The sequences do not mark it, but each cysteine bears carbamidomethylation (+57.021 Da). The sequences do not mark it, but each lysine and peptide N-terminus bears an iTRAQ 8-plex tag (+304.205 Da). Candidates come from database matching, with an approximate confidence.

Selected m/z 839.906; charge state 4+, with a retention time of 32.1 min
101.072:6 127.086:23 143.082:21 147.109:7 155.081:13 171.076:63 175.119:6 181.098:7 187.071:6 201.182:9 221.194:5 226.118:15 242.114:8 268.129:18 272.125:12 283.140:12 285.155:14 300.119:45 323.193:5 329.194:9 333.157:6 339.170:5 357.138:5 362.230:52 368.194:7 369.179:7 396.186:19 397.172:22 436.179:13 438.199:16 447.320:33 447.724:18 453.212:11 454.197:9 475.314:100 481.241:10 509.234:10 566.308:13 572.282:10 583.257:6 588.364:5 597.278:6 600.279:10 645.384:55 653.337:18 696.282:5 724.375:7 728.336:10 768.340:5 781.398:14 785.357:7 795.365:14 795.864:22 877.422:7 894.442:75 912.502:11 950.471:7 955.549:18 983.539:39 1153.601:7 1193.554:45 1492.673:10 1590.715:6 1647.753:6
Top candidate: GLP(+15.99)GPP(+15.99)GAP(+15.99)GPQGFQGPPGEPGEPGASGPMGPR
Assignment confidence: 35%
Other candidates: n/a
Peak labels:
m/z 101.07: Q immonium
m/z 175.12: y1
m/z 226.12: internal PGA
m/z 268.13: internal P(+15.99)GP
m/z 283.14: internal GPQ
m/z 329.19: y3
m/z 362.23: b1
m/z 396.19: internal P(+15.99)GPQ
m/z 438.20: internal P(+15.99)GPP(+15.99)G
m/z 447.32: a2
m/z 475.31: b2
m/z 509.23: internal P(+15.99)GPP(+15.99)GA
m/z 588.36: b3
m/z 597.28: y6-NH3
m/z 645.38: b4
m/z 795.37: y17 2+
m/z 795.86: y17 2+ isotope
m/z 912.50: b7
m/z 955.55: a8
m/z 983.54: b8
m/z 1153.60: b10
m/z 1492.67: y16

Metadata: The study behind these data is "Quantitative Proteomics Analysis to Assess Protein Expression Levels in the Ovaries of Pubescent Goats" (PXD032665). Sample species: Capra hircus. The sample: strain: Anhui white goat; material: ovary; itraq mix: prepubertal and pubertal ovaries. The peptides come from proteins digested with trypsin. Spectra from Q Exactive HF.